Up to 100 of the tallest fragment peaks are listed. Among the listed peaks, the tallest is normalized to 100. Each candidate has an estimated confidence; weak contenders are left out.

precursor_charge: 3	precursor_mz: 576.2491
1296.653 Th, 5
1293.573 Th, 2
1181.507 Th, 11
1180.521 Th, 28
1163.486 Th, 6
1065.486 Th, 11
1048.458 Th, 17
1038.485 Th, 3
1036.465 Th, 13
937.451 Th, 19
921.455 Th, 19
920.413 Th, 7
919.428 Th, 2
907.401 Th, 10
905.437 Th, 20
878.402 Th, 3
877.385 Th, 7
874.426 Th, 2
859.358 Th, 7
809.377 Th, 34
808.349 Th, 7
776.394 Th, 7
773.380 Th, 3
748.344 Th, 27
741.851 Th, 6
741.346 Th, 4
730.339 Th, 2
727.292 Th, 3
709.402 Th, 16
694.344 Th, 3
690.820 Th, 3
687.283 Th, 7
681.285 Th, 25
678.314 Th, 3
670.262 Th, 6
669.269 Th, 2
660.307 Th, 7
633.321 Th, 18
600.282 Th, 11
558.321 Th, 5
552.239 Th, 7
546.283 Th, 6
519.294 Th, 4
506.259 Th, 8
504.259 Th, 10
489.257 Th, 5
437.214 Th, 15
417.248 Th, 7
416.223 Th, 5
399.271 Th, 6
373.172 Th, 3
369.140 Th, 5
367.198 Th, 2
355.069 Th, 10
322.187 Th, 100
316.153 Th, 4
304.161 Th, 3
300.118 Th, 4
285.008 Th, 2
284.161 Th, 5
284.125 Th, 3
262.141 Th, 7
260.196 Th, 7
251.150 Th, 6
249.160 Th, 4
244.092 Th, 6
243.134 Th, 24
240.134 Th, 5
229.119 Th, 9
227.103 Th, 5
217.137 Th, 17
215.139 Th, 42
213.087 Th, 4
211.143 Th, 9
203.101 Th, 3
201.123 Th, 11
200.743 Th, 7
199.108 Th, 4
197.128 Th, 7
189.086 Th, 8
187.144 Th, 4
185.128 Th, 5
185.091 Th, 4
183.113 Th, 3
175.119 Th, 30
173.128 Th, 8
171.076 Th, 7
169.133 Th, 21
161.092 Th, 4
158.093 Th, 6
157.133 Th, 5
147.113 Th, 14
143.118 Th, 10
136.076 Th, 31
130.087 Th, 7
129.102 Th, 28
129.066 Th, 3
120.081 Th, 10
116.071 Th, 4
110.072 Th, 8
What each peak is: 175.119 (y_1 +R) | 304.161 (y_2 +E) | 417.248 (y_3 +I) | 546.283 (y_4 +E) | 633.321 (y_5 +S) | 748.344 (y_6 +D) | 877.385 (y_7 +E) | 687.283 (b_6) | 730.339 (y_6-18) | 669.269 (b_6-18) | 670.262 (b_6-17) | 158.093 (a_2) | 110.072 (Imm-H) | 136.076 (Imm-Y)
Candidates, best first:
1. QGHSYNYEDSEIER (prob. 0.99)
Modifications: none; Formula: C72H103N21O29; Monoisotopic mass: 1725.7231 Da; Error: +1.4 ppm; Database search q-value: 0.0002; Protein: Epidermal growth factor receptor kinase substrate 8-like protein 1 isoform X1 (408693, A0A7M7IEB6); Species: Apis mellifera; Neutral mass: 1725.725 Da
Probable co-eluting peptide: IETSIDQQKEDDFR/3 at m/z 575.28, with 243.134 (b_2) | 322.187 (y_2) | 437.214 (y_3) | 552.239 (y_4) | 681.285 (y_5) | 809.377 (y_6) | 1065.486 (y_8) | 1180.521 (y_9)

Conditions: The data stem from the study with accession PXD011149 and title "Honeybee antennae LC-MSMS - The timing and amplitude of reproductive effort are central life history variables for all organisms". The sample material stems from Apis mellifera. The digest was prepared with trypsin. The mass spectrometer was Q Exactive.